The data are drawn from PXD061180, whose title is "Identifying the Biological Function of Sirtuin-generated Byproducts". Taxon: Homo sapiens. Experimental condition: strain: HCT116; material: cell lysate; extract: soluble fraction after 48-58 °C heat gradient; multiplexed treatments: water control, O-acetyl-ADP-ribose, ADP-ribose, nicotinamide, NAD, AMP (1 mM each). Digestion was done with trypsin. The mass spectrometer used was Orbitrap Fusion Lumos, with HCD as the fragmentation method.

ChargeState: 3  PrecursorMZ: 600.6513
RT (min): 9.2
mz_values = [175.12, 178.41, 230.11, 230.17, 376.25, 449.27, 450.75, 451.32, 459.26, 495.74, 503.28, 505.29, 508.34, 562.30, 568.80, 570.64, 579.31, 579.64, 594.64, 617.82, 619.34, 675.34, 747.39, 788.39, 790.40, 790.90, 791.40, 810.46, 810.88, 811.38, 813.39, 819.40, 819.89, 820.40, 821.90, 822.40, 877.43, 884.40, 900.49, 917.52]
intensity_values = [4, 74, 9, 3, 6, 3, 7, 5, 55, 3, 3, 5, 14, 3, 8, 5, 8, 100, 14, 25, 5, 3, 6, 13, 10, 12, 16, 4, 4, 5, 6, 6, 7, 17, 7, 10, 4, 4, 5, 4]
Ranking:
  (+304.21)-AENQNESSQGK(+304.21) (90%)
Chemical formula: C61[13C]14H124N18[15N]4O28; Monoisotopic mass: 1798.9307 Da; Error: +0.8 ppm; Share of listed intensity explained: 9%; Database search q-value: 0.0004; From protein: Serine/threonine-protein kinase tousled-like 1 (TLK1, Q9UKI8); Location: 127-137; Protein's organism: Homo sapiens; Measured neutral mass: 1798.932 Da
Fragment matches: 376.25 is b1 | 451.32 is y1 | 505.29 is b2 | 508.34 is y2 | 619.34 is b3 | 747.39 is b4 | 810.46 is y5